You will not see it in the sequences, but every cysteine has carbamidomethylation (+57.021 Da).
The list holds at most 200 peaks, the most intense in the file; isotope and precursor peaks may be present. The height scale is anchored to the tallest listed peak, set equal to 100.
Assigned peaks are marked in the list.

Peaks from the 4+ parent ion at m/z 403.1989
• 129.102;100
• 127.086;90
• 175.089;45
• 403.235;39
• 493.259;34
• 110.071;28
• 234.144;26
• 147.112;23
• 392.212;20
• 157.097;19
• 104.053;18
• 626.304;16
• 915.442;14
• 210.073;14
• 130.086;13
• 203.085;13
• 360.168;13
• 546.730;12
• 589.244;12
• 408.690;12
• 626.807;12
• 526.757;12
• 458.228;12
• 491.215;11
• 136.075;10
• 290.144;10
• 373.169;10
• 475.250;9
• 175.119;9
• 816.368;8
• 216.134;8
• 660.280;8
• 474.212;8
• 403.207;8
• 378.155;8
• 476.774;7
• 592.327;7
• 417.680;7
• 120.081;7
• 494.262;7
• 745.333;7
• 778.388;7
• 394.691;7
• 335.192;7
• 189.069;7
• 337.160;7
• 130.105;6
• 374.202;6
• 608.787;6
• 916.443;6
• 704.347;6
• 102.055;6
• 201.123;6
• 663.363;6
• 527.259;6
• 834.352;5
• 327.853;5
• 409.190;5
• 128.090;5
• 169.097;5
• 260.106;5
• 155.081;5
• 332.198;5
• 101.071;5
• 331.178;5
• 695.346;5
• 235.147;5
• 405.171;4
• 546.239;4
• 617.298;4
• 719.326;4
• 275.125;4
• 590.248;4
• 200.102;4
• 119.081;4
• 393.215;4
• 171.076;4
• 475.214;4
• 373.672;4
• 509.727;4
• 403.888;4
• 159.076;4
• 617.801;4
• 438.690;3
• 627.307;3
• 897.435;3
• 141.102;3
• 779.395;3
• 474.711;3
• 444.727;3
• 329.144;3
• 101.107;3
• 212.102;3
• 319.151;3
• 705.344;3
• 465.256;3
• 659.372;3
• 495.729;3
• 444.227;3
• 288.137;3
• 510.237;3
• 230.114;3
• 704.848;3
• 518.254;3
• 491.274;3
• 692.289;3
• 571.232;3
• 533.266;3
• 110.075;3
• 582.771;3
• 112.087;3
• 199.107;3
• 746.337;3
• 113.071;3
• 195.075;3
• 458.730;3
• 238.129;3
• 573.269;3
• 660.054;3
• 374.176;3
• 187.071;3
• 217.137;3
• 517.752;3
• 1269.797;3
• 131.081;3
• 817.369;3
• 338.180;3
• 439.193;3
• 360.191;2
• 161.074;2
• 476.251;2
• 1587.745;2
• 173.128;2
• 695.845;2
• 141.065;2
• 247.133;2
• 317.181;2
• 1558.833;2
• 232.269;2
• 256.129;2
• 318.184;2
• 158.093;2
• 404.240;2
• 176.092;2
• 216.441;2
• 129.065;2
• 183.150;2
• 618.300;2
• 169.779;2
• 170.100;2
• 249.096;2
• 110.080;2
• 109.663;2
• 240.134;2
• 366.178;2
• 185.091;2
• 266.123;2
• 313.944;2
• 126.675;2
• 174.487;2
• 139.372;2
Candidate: unidentified

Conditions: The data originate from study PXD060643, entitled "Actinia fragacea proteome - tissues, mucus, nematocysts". The specimen is from Actinia fragacea. Sample conditions: extract: SDT buffer protein extract, trypsin digest. Peptides were produced with trypsin as the protease. Which instrument? Q Exactive HF.